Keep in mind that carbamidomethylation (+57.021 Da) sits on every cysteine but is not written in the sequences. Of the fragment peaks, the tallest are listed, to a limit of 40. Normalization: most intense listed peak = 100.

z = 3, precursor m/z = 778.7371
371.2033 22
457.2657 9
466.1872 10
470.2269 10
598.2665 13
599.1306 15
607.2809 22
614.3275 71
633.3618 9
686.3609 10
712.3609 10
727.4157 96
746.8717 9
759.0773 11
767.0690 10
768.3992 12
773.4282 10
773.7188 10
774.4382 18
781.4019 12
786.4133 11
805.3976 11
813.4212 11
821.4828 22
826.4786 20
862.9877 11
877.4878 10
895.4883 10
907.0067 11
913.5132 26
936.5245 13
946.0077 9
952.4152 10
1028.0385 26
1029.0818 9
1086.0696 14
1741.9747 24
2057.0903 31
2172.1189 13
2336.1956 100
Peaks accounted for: 371.2033 y3 +SHK | 614.3275 y6 +TAA | 727.4157 y7 +L | 826.4786 y8 +V | 913.5132 y9 +S | 457.2657 y9++ | 773.4282 y14++ | 1741.9747 y16 +T[Dehydrated]I | 1086.0696 y20++ | 952.4152 b8 | 598.2665 b10++ +KD | 895.4883 y9-H2O | 862.9877 y16-NH3++
Possible peptides:
- YDDAQT[Dehydrated]IYKDLLSVLTAASHK: weak
- YD[Dehydrated]DAQTIYKDLLSVLTAASHK: very weak
- YDD[Dehydrated]AQTIYKDLLSVLTAASHK: very weak
Organism: Flavobacterium johnsoniae
Measured neutral mass: 2333.189 Da

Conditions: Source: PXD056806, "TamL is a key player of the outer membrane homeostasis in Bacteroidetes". The sample was sourced from Flavobacterium johnsoniae. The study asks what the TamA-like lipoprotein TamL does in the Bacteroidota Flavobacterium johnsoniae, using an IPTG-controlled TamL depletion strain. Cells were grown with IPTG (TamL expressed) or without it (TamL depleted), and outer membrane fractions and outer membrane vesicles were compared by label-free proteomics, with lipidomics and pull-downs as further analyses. Conditions of this sample: medium: CYE medium. Digestion was done with trypsin. Source instrument: timsTOF Pro.